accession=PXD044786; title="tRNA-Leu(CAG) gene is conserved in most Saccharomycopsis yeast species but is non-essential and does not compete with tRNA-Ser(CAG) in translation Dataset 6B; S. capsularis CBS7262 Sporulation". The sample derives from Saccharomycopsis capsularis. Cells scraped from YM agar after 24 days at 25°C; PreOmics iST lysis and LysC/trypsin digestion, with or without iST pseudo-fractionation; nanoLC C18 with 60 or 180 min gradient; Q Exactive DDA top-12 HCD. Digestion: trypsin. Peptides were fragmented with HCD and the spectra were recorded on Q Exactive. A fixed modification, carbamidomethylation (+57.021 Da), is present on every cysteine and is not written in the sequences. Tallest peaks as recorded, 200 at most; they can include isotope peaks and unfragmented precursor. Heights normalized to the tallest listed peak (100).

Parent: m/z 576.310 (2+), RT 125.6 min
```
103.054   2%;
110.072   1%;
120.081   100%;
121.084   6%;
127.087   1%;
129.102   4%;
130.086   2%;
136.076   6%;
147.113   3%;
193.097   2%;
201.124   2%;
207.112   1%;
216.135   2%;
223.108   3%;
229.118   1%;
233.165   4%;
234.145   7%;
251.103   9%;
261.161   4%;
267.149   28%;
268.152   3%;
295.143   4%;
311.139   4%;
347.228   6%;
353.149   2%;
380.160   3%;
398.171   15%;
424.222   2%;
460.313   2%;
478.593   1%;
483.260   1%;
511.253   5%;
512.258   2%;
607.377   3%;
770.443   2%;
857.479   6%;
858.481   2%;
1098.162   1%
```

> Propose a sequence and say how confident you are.
- FFSYFLISK [0.99]

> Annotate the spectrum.
147.113 y1
234.145 y2
347.228 y3
460.313 y4
607.377 y5
770.443 y6
857.479 y7
295.143 b2
129.102 y1-H2O
130.086 y1-NH3
216.135 y2-H2O
267.149 a2
201.124 internal-IS
223.108 internal-SY-CO
233.165 internal-FL-CO
251.103 internal-SY
261.161 internal-FL
311.139 internal-YF
380.160 internal-FSY-H2O
398.171 internal-FSY
424.222 internal-YFL
511.253 internal-SYFL
120.081 imm F
136.076 imm Y
121.084 imm F isotope
268.152 a2 isotope
512.258 internal-SYFL isotope
858.481 y7 isotope

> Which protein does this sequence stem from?
MICOS complex subunit MIC60 (DASC09_062940, A0AAV5QWE4, Saccharomycopsis crataegensis), residues 460 to 468.

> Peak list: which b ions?
b2.